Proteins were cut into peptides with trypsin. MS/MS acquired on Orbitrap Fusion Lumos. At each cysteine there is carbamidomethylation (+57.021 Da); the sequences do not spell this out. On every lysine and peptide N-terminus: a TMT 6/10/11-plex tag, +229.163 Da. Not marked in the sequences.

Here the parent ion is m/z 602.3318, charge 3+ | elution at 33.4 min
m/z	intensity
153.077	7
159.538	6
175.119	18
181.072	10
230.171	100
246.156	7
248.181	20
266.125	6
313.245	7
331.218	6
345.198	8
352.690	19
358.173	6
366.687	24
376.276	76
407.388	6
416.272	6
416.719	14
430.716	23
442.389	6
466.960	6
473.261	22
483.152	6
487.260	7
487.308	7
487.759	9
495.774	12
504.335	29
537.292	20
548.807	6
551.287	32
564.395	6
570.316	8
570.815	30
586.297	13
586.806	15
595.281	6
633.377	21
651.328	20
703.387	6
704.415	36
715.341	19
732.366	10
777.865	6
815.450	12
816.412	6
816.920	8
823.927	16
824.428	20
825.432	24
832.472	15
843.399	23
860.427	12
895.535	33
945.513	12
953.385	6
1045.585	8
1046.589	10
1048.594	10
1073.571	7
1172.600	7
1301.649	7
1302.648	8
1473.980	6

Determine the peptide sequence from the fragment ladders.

The neutral mass of the precursor (m/z 602.3318, 3+) is 1803.974 Da.

Here is the y series, read from the C-terminus and starting from water plus a proton (19.018):
y1 376.276: +357.258 = K(+229.16)
y2 504.335: +128.059 = Q
y3 633.377: +129.042 = E
y4 704.415: +71.038 = A
y5 832.472: +128.057 = Q
Spacing between the final y ion and MH+: 972.51 = an unread stretch

b series, N-terminal residue first, counted from a proton (1.007):
b ion 732.366: +731.359 = an unread stretch
b ion 860.427: +128.061 = Q
b ion 1172.600: +312.173 = an unread stretch
b ion 1301.649: +129.049 = E
Difference between MH+ less water and the last b ion: 485.32 = tentatively K(+229.16) + Q, order unknown

The complement of y 832.472 lies 113.09 from b 860.427: L/I

What the steps support is {731.359}QLQAEQK; they leave the rest open. Leu and Ile weigh the same, so both are written L.

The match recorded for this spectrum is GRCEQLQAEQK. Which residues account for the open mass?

[+229.1629]-GRC[+57.0215]E accounts for the 731.359 gap (calc. 731.359).
Peptide mass: 1803.967 Da (calculated).

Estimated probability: 0.99
Peak identities: 230.171 -> cleaved tag, 358.173 -> b(4)-NH3++, 366.687 -> b(4)++, 376.276 -> y(1), 430.716 -> b(5)++, 487.260 -> b(6)++, 487.308 -> y(2)-NH3, 504.335 -> y(2), 551.287 -> b(7)++, 586.297 -> b(3)-NH3, 586.806 -> b(8)++, 633.377 -> y(3), 651.328 -> b(9)++, 704.415 -> y(4), 715.341 -> b(4)-NH3, 732.366 -> b(4), 815.450 -> y(5)-NH3, 832.472 -> y(5), 843.399 -> b(5)-NH3, 860.427 -> b(5), 1172.600 -> b(8), 1301.649 -> b(9), 1302.648 -> b(9) isotope